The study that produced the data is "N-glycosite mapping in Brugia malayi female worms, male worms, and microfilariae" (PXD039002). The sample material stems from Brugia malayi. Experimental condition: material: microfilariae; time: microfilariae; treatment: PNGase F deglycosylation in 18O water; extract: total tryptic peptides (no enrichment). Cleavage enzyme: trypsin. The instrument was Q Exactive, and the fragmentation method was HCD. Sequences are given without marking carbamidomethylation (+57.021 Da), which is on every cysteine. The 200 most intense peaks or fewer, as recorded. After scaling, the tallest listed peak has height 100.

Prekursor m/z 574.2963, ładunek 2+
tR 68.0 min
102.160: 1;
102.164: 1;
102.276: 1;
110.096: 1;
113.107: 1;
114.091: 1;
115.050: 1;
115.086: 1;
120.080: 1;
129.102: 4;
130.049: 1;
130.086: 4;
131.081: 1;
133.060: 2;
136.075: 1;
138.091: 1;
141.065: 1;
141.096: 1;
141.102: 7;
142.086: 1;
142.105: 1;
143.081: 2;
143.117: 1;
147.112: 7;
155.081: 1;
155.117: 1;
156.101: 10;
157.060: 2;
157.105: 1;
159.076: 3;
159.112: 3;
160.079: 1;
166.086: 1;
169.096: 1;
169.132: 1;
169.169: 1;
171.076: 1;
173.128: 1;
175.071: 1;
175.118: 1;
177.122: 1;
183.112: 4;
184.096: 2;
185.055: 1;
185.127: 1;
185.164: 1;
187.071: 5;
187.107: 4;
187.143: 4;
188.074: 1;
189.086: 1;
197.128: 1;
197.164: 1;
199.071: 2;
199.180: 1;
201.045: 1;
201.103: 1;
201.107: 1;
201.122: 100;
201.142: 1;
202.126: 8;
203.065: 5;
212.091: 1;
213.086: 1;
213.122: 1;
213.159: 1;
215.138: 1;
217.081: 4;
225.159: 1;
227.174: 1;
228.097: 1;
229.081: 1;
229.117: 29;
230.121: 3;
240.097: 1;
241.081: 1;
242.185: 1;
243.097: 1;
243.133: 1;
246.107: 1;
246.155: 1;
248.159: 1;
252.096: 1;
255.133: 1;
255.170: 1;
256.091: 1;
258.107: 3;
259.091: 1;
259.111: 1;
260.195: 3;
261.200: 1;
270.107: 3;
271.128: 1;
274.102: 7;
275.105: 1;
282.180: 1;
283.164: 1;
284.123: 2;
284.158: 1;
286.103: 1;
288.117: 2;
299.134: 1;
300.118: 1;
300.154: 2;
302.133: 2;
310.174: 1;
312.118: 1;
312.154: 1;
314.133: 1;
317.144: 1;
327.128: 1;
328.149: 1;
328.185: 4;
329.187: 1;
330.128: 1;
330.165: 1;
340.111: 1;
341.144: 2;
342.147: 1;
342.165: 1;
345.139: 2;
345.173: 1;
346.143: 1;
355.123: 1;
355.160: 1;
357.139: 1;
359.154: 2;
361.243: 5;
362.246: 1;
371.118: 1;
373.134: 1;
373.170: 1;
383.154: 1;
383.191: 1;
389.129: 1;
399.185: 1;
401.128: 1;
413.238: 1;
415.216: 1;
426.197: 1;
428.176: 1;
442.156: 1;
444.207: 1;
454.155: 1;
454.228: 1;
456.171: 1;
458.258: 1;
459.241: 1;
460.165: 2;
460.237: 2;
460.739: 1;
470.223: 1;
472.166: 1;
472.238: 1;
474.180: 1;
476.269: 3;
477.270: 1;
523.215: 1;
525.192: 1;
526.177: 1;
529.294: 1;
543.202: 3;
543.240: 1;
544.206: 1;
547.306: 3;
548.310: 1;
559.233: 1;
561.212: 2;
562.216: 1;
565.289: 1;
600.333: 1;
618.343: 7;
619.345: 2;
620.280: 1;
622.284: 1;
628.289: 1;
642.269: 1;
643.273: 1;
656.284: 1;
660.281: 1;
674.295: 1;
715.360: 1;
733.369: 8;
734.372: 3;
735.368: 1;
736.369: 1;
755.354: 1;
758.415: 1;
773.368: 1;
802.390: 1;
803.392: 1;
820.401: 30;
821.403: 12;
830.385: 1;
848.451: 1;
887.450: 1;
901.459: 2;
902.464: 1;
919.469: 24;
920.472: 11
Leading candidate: DIVSDAADTIK (0.99)
Precursor error: +1.1 ppm
Share of listed intensity explained: 78%
Bond coverage: 9 of 10
Protein: Bm8877 (Bm8877, A0A0H5S2K4)
Observed mass: 1146.578 Da
Peak identities: 115.09: int(AA-CO), 129.10: y1-H2O, 130.09: y1-NH3, 143.08: int(AA), 147.11: y1, 159.08: int(DA-CO), 159.11: int(VS-CO), 160.08: int(DA-CO) M+1, 169.10: int(VS-H2O), 175.07: int(SD-CO), 185.06: int(SD-H2O), 185.16: int(IV-CO), 187.07: int(DA), 187.11: int(VS), 187.14: int(TI-CO), 188.07: int(DA) M+1, 189.09: int(DT-CO), 197.13: int(TI-H2O), 199.07: int(DT-H2O), 201.12: a2, 202.13: a2 M+1, 203.07: int(SD), 213.16: int(IV), 215.14: int(TI), 217.08: int(DT), 229.12: b2, 230.12: b2 M+1, 242.19: y2-H2O, 256.09: int(SDA-H2O), 258.11: int(DAA), 259.11: int(DAA) M+1, 260.20: y2, 261.20: y2 M+1, 270.11: int(ADT-H2O), 274.10: int(SDA), 275.11: int(SDA) M+1, 284.12: int(VSD-H2O), 288.12: int(ADT), 302.13: int(VSD), 310.17: b3-H2O, 312.15: int(DTI-H2O), 328.19: b3, 329.19: b3 M+1, 330.17: int(DTI), 345.14: int(SDAA), 346.14: int(SDAA) M+1, 359.15: int(AADT), 361.24: y3, 362.25: y3 M+1, 373.13: int(DAAD), 373.17: int(VSDA), 415.22: b4, 458.26: y4-H2O, 459.24: y4-NH3, 460.24: y9++, 460.74: y9++ M+1, 476.27: y4, 477.27: y4 M+1, 529.29: y5-H2O, 547.31: y5, 548.31: y5 M+1, 565.29: p-H2O++, 600.33: y6-H2O, 618.34: y6, 619.35: y6 M+1, 715.36: y7-H2O, 733.37: y7, 734.37: y7 M+1, 802.39: y8-H2O, 803.39: y8-H2O M+1, 820.40: y8, 821.40: y8 M+1, 901.46: y9-H2O, 902.46: y9-H2O M+1, 919.47: y9, 920.47: y9 M+1